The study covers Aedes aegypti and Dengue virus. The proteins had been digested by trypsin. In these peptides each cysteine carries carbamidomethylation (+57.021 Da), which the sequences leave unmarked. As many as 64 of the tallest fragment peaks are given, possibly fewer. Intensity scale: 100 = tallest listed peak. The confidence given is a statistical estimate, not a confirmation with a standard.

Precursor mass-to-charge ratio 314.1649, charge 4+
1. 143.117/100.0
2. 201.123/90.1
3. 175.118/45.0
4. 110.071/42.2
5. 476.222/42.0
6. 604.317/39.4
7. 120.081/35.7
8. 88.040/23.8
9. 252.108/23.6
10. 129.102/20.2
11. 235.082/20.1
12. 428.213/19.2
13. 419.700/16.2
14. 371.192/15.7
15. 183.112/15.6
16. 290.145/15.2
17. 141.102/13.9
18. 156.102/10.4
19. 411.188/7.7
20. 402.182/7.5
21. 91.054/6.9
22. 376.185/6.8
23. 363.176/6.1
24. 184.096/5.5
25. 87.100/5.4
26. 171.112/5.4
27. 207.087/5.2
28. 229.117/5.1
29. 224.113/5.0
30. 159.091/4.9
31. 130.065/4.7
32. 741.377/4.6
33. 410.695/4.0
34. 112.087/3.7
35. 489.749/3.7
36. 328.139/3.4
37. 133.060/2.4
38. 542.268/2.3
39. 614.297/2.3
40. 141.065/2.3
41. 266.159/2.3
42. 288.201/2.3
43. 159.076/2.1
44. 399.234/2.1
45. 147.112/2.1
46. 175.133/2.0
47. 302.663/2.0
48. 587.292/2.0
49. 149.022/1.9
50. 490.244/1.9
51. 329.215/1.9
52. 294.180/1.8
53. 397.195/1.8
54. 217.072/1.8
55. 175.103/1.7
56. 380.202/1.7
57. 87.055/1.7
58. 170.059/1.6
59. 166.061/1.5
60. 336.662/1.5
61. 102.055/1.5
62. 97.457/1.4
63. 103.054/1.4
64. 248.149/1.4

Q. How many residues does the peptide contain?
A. A total of 10 residues.

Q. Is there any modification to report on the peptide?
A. No reportable modification.

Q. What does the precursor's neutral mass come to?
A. In daltons, 1252.630, from (m/z − 1.00728) × 4.

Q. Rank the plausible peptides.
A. GIDINHKWDR
Estimated confidence: 99%

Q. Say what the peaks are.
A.
y1 +R	175.118
y2 +D	290.145
y3 +W	476.222
y4 +K	604.317
y4^2	302.663
y5 +H	741.377
y5^2	371.192
y6^2 +N	428.213
y8^2 +DI	542.268
b2 +GI	171.112
y4-17	587.292
y6-17^2	419.700
a2	143.117
int ID-28	201.123
int NH-28	224.113
int ID	229.117
int NH	252.108
int HK	266.159
int NHK	380.202
imm(N)	87.055
imm(D)	88.040
imm(H)	110.071
imm(R-17)	112.087
imm(W)	159.091

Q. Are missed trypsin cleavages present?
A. The missed-cleavage count is 1, with no cut after K7.

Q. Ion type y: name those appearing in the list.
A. y1, y2, y3, y4, y5, y6 and y8.

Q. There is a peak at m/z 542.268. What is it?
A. m/z 542.268 is y8^2: the last 8 residues (DINHKWDR), charge 2+.